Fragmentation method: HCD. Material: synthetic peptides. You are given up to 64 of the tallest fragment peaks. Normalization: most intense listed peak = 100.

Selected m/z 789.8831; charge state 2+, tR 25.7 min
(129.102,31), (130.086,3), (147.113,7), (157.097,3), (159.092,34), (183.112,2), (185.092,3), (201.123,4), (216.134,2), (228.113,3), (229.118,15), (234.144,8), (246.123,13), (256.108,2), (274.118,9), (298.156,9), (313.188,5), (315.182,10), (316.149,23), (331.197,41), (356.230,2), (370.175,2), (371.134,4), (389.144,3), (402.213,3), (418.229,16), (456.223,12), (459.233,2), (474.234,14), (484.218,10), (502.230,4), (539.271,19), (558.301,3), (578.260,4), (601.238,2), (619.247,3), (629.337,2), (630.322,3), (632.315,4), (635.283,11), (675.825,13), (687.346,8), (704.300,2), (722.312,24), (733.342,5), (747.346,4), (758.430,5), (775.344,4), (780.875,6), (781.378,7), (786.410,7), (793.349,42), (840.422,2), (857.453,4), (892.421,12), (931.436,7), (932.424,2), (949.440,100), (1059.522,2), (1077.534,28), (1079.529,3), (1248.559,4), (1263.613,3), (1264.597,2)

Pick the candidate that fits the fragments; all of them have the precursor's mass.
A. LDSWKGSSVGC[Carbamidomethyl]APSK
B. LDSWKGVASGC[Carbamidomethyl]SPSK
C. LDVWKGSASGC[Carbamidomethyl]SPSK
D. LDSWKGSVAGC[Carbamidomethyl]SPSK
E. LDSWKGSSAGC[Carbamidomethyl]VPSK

It's B: LDSWKGVASGC[Carbamidomethyl]SPSK. A count of matched b and y ions gives 17 for A, 24 for B, 14 for C, 20 for D and 17 for E.

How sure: confident
What each peak is:
  129.10 y1-H2O
  130.09 y1-NH3
  147.11 y1
  157.10 int. GV
  159.09 imm(W)
  185.09 int. SP
  201.12 a2
  216.13 y2-H2O
  229.12 b2
  234.14 y2
  246.12 int. SW-CO
  256.11 int. SW-H2O
  274.12 int. SW
  313.19 y3-H2O
  315.18 int. WK
  316.15 b3
  331.20 y3
  356.23 int. KGVA
  371.13 int. DSW-H2O
  389.14 int. DSW
  402.21 int. SWK
  418.23 y4
  459.23 int. SWKG
  474.23 a4
  484.22 b4-H2O
  502.23 b4
  539.27 y11++
  578.26 y5
  630.32 b5
  632.32 y12++
  635.28 y6
  675.83 y13++
  687.35 b6
  704.30 y7-H2O
  722.31 y7
  733.34 y14++
  775.34 y8-H2O
  780.88 precursor-H2O++
  781.38 precursor-H2O++ M+1
  786.41 b7
  793.35 y8
  840.42 b8-NH3
  857.45 b8
  892.42 y9
  931.44 y10-H2O
  949.44 y10
  1059.52 y11-H2O
  1077.53 y11
  1248.56 b12
  1263.61 y12